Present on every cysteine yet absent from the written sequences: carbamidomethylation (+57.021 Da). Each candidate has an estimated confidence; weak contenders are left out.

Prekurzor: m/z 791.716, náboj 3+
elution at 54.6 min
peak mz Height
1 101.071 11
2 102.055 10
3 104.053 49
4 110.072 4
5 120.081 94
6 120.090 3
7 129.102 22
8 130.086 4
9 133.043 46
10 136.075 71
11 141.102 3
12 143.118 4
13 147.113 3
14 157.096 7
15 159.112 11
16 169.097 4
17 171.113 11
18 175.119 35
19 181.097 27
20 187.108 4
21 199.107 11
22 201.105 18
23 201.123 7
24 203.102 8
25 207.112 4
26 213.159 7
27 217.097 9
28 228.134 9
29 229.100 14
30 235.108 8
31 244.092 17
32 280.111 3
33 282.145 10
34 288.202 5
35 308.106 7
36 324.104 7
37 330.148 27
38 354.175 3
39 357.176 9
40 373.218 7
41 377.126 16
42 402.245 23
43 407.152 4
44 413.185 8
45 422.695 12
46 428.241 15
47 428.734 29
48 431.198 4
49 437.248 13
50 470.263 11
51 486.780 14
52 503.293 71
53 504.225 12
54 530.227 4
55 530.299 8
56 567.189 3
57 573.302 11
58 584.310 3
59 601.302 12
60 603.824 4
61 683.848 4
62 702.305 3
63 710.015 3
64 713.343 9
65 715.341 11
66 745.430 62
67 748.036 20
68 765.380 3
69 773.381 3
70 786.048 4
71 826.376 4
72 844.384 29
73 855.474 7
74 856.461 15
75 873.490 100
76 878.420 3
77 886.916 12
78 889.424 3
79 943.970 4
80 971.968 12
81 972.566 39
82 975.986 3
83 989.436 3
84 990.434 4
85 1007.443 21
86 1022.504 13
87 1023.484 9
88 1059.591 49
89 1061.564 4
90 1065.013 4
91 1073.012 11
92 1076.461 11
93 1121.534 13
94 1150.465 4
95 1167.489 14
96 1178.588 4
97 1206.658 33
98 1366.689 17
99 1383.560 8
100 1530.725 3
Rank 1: MPTTGINEYCFSVQ(+0.98)KTNLRI
Estimated probability: 60%
Lower-ranked matches: MPTTGINEYCFSVQKTN(+0.98)LRI (30%)
The peaks do not settle the modification site.
Protein match: Guanine nucleotide-binding protein subunit alpha-15 (GNA15, P30679); Organism: Homo sapiens; Observed mass: 2372.126 Da
Peak assignments for the first candidate: 288.202 y2 +RI; 972.566 y8; 1366.689 y11 +CFS; 683.848 y11²⁺; 765.380 y12²⁺ +Y; 1022.504 y17²⁺; 748.036 y19³⁺ +PT; 229.100 b2 +MP; 330.148 b3 +T; 431.198 b4 +T; 601.302 b6 +GI; 715.341 b7 +N; 844.384 b8 +E; 1007.443 b9 +Y; 1167.489 b10 +C; 1121.534 b19²⁺; 878.420 y14-NH3²⁺; 413.185 b4-H2O; 826.376 b8-H2O; 989.436 b9-H2O; 990.434 b9-NH3; 1150.465 b10-NH3; 1383.560 b12-H2O; 201.105 a2; 573.302 a6; 786.048 prec-NH3³⁺; 357.176 int INE; 407.152 int NEY; 470.263 int PTTGI; 567.189 int NEYC; 102.055 E immonium; 104.053 M immonium; 120.081 F immonium; 133.043 C(cam) immonium; 136.075 Y immonium

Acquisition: Biological source: Homo sapiens. Conditions of this sample: extract: K-GG peptide immunoprecipitation; dose: 15 mg protein input. The fragmentation method was HCD.